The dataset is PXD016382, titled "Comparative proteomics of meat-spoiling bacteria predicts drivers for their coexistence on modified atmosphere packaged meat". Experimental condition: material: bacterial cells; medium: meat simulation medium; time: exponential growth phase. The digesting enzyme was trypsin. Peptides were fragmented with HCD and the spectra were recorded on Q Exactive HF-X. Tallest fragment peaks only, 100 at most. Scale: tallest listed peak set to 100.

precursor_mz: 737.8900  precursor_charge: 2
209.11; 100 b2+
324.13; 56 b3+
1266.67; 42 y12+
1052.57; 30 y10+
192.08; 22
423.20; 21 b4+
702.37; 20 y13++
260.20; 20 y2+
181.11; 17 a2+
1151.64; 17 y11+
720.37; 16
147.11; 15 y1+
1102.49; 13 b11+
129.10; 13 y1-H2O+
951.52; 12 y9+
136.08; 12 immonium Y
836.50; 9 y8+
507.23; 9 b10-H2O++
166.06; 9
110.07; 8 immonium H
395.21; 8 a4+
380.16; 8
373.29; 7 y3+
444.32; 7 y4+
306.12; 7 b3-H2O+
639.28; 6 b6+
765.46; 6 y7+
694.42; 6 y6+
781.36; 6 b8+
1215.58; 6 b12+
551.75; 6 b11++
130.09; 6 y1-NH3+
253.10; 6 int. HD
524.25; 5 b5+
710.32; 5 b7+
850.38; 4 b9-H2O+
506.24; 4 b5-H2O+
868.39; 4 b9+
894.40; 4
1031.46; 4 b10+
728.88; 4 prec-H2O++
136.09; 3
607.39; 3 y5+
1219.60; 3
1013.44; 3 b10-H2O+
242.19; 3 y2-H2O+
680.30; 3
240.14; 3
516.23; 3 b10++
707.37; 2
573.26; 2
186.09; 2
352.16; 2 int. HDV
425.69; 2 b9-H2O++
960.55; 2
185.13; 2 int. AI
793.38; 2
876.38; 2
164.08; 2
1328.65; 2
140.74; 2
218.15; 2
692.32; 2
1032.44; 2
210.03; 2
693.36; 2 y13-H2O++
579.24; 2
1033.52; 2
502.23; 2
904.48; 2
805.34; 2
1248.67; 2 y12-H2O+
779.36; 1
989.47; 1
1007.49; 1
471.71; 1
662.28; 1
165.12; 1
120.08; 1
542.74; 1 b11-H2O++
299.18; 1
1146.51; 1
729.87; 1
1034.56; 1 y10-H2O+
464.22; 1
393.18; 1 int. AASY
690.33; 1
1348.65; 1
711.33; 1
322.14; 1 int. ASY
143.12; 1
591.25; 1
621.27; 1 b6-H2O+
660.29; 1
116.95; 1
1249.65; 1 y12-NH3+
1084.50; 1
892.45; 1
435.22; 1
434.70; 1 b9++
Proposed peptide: AHDVTDAASYAILK
Posterior probability: 99%
Other contenders: nothing close
Monoisotopic mass: 1473.7464 Da
Mass error: +12.9 ppm
Bond coverage: 13 of 13
Observed mass: 1473.765 Da
Stretches of unproven order: none
Likely interfering peptide: KEWETIEDDIAK, 2+, precursor 738.87. Ions: 218.15 [y2+]; 1033.52 [y9+]; 1146.51 [b9+]; 1219.60 [y10+]; 1348.65 [y11+]